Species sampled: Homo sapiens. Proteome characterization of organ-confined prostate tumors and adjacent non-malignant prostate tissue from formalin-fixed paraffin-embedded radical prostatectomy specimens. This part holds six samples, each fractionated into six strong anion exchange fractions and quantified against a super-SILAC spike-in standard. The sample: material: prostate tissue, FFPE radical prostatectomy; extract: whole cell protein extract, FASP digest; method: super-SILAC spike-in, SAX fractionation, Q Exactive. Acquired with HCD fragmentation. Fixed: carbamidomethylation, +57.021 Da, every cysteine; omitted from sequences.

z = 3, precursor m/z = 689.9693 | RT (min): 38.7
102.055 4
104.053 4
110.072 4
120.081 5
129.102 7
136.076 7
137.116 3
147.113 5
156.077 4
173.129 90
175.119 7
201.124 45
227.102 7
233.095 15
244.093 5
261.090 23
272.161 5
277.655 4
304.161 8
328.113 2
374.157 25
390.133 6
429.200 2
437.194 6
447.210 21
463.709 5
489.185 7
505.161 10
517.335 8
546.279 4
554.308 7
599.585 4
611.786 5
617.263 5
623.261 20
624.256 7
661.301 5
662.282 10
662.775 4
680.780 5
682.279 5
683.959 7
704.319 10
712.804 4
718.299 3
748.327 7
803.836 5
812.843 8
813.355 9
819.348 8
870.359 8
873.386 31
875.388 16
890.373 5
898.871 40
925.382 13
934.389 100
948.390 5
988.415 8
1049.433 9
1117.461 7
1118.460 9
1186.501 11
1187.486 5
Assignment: SLAGDEATHHTEDAAEEER (0.99)
Molecular formula: C82H126N26O37 | Theoretical neutral mass: 2066.8777 Da | From protein: Peregrin (BRPF1, P55201) | Protein's organism: Homo sapiens
Ion assignments: imm E at 102.06, imm H at 110.07, a2 at 173.13, y1 at 175.12, b2 at 201.12, internal AGD at 244.09, b3 at 272.16, y2 at 304.16, internal ATHH at 447.21, y16+++ at 599.59, y17+++ at 623.26, y11++ at 662.28, prec-H2O+++ at 683.96, y6 at 704.32, y12++ at 712.80, b14++ at 718.30, y13++ at 748.33, y14-H2O++ at 803.84, y14++ at 812.84, y7 at 819.35, y15++ at 870.36, y16++ at 898.87, y17-H2O++ at 925.38, y17++ at 934.39, y8 at 948.39, y9 at 1049.43, y10 at 1186.50